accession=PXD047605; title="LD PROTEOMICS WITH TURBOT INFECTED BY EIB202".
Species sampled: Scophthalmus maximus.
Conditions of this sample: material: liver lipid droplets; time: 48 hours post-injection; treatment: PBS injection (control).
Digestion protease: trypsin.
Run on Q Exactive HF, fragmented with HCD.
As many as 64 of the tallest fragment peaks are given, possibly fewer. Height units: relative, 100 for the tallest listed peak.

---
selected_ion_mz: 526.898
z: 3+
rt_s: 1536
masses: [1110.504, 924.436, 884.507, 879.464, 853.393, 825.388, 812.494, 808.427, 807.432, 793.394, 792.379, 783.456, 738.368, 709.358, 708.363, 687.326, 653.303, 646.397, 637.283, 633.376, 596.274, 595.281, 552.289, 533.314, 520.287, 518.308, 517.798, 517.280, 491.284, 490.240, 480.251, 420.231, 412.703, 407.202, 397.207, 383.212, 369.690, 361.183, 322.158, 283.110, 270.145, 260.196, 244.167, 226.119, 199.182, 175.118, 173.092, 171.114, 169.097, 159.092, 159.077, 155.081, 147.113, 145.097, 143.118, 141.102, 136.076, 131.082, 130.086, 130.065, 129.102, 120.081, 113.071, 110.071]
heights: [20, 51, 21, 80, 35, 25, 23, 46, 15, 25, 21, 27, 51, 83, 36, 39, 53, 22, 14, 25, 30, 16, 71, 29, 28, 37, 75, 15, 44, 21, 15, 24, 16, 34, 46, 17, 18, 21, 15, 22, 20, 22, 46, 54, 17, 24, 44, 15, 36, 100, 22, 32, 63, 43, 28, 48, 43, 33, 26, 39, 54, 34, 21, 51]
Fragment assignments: 159.09 = W immonium, 552.29 = y5, 147.11 = y1, 129.10 = y1-H2O, 110.07 = H immonium, 924.44 = y8, 738.37 = y6, 244.17 = y2, 136.08 = Y immonium, 853.39 = y7, 131.08 = a2, 130.09 = y1-NH3, 159.08 = b2, 1110.50 = y9, 369.69 = y6++, 637.28 = y10++
Proposed peptide: GTM(+15.99)YWADWGNHPK (secure)
Molecular formula: C72H95N19O20S
Calculated mass: 1577.6721 Da
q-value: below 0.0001